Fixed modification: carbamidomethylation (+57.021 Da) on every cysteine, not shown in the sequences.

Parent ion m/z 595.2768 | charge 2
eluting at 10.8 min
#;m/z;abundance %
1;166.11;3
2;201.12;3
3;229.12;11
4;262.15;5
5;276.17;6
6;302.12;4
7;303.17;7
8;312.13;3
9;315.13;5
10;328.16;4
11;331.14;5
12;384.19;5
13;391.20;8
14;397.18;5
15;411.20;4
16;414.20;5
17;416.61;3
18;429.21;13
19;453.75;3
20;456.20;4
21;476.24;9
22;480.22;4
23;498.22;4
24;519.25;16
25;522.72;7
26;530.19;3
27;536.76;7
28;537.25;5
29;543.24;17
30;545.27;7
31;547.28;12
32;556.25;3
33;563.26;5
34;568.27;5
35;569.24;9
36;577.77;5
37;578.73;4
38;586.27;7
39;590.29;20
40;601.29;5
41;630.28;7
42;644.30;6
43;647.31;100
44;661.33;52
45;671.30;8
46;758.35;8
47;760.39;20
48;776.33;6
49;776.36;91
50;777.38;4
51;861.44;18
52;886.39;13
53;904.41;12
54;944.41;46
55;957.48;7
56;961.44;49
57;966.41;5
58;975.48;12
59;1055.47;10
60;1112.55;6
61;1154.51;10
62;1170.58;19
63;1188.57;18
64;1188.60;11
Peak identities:
262.15  y2
391.20  y3
519.25  y4
590.29  y5
647.31  y6
776.36  y7
904.41  y8
961.44  y9
229.12  b2
414.20  b4
543.24  b5
671.30  b7
630.28  y6-NH3
758.35  y7-H2O
886.39  y8-H2O
944.41  y9-NH3
397.18  b4-NH3
201.12  a2
586.27  precursor-H2O++
315.13  internal GQE
Best candidate: DLGQEGAQESR
Confidence: secure, 99%
Close rivals: n/a
Chemical formula: C46H76N16O21
Mass error: +1.6 ppm
Explained intensity: 55%
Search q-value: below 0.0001
Source protein: nitrate reductase (quinone) (narG, Q577B4)
Organism: Brucella abortus
Measured neutral mass: 1188.539 Da
Residues the ladder does not order: D1-L2, S10-R11
Likely also present: VNNTVNAAETR/2 at m/z 594.80, with b3 328.16, b4 429.21, y5 547.28, y6 661.33, y7 760.39, y8 861.44, y9 975.48

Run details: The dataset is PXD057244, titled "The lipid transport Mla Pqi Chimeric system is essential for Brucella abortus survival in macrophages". The specimen is from Brucella abortus. Digest: trypsin. What were the spectra measured on? timsTOF Pro.